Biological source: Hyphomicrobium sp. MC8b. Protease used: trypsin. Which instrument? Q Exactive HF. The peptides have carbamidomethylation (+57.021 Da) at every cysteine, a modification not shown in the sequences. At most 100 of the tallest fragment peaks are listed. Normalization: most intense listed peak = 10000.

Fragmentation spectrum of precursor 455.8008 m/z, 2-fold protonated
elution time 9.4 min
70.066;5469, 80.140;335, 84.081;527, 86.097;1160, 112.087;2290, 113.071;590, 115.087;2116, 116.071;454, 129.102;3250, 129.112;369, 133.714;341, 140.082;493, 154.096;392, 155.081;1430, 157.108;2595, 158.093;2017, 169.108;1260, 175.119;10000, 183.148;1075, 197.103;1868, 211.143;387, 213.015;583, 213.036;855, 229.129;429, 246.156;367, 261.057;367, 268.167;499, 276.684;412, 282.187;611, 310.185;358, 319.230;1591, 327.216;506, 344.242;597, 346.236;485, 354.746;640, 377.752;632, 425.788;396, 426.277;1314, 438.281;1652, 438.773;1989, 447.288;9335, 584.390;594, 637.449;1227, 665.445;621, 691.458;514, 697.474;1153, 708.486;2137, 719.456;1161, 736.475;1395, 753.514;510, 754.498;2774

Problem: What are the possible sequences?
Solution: {"RGIKPLAR": 0.99}

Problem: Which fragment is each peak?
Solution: 70.066 is P immonium, 84.081 is K-NH3 immonium, 86.097 is L/I immonium, 112.087 is R-NH3 immonium, 129.112 is a1, 157.108 is y1-H2O, 158.093 is y1-NH3, 175.119 is y1, 183.148 is int(PL-CO), 197.103 is b2-NH3, 211.143 is int(PL), 229.129 is y2-NH3, 246.156 is y2, 268.167 is b5-NH3²⁺, 276.684 is b5²⁺, 310.185 is b3-NH3, 327.216 is b3, 377.752 is y7²⁺, 438.281 is b4-NH3, 447.288 is parent-NH3²⁺, 584.390 is y5, 637.449 is a6, 665.445 is b6, 697.474 is y6, 708.486 is a7, 719.456 is b7-NH3, 736.475 is b7, 754.498 is y7